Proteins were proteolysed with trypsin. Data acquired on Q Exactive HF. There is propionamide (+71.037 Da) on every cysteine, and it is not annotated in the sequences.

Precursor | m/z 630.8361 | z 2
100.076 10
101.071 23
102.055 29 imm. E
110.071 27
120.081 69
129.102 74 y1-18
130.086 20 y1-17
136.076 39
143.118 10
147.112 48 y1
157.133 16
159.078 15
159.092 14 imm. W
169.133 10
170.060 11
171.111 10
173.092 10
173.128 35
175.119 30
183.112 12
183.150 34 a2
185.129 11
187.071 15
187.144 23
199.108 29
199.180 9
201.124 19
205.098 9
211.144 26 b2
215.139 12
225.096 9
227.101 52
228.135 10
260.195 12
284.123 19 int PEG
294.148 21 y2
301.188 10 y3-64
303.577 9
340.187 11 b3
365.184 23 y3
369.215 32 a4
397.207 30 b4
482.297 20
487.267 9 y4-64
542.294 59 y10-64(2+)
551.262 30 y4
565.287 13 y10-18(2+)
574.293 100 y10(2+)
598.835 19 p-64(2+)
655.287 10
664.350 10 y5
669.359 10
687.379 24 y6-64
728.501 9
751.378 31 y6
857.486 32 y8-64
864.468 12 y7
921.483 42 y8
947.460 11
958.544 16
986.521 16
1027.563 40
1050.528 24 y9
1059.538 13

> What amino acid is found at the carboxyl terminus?
It is lysine (K).

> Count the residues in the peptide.
11 residues in total.

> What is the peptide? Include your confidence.
LPEGISIWAM(+15.99)K, probability 99%

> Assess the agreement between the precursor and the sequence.
Using the theoretical m/z of 630.8365, one obtains an error of -0.6 ppm.